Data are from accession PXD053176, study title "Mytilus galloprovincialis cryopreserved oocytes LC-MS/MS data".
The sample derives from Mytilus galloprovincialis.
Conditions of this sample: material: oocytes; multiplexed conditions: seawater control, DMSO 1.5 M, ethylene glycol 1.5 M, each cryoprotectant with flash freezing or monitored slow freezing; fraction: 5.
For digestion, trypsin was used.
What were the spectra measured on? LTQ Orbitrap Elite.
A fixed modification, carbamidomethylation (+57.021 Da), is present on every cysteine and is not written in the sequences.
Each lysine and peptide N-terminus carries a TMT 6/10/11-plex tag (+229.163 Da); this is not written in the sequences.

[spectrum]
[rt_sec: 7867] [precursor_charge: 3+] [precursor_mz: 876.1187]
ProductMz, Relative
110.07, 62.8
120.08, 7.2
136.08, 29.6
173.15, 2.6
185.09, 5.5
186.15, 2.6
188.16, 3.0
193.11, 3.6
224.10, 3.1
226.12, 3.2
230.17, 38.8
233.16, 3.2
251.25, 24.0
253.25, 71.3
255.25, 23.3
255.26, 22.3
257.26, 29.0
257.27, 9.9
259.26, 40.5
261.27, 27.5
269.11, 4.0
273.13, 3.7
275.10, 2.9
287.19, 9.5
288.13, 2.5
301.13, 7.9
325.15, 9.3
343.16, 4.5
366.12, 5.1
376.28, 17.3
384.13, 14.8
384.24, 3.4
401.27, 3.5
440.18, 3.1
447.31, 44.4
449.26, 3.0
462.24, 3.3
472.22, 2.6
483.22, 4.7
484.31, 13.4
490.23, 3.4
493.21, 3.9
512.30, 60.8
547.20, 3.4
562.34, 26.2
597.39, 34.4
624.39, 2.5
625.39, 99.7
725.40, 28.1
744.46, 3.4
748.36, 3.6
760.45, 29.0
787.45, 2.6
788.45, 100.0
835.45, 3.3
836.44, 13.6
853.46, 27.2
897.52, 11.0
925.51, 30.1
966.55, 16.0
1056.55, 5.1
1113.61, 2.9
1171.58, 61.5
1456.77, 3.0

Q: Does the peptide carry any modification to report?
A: No modifications to list.

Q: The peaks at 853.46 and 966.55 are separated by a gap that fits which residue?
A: Delta = 113.09; match: leucine or isoleucine (L/I) (residue mass 113.08).

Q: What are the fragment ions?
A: 110.07 is Imm-H; 120.08 is Imm-F; 136.08 is Imm-Y; 185.09 is int PS; 226.12 is int PQ; 230.17 is whole tag; 269.11 is int HM; 273.13 is int YH-28; 287.19 is b1; 301.13 is int YH; 343.16 is int PSGT; 376.28 is y1; 384.13 is int HMD; 384.24 is b2; 447.31 is y2; 484.31 is a3; 490.23 is int PSGTF; 512.30 is b3; 547.20 is int YHMD; 562.34 is y3; 597.39 is a4; 625.39 is b4; 725.40 is y4; 748.36 is b12-18(2+); 760.45 is a5; 788.45 is b5; 835.45 is y5-18; 836.44 is y5-17; 853.46 is y5; 897.52 is a6; 925.51 is b6; 966.55 is y6; 1056.55 is b7; 1113.61 is y7; 1171.58 is b8

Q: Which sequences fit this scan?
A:
1) GPQLYHMDPSGTFIQYDAK (very strong, 99%)

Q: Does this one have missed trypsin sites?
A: Missed sites: 0.